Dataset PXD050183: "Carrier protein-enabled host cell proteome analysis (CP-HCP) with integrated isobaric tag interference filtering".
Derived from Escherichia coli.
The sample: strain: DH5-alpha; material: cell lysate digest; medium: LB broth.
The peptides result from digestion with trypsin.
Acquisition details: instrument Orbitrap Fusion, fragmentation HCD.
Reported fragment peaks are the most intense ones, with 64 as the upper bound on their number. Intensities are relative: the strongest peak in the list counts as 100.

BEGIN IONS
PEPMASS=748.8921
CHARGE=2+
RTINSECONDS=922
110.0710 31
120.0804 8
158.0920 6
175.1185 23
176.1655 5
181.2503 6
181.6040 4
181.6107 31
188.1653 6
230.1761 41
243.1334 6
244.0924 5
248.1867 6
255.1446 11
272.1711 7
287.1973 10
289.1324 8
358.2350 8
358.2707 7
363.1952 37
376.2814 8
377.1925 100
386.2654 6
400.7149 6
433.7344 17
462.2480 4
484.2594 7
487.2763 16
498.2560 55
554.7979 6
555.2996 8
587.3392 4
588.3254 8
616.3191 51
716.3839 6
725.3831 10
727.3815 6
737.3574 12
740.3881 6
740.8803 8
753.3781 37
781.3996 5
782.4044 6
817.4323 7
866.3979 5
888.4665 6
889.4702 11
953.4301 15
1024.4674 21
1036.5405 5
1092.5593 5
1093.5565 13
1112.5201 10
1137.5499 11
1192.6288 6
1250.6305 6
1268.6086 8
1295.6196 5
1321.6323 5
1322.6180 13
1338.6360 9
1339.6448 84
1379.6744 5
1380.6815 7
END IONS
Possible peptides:
1. (+229.16)-GVSNETAFGVMR, strong, 90%
Molecular formula: C61[13C]4H106N17[15N]O20S
Calculated monoisotopic mass: 1495.7656 Da
Error: +2.7 ppm
Intensity explained: 12%
From protein: Protein tas (tas, P0A9T4)
Organism: Escherichia coli
Precursor neutral mass: 1495.770 Da
Assigned peaks:
120.0804: immonium F
158.0920: y1-NH3
175.1185: y1
287.1973: b1
289.1324: y2-NH3
358.2707: a2
386.2654: b2
462.2480: y4
587.3392: b4
716.3839: b5
740.3881: precursor-NH3^2
781.3996: y7
817.4323: b6
888.4665: b7
1092.5593: b9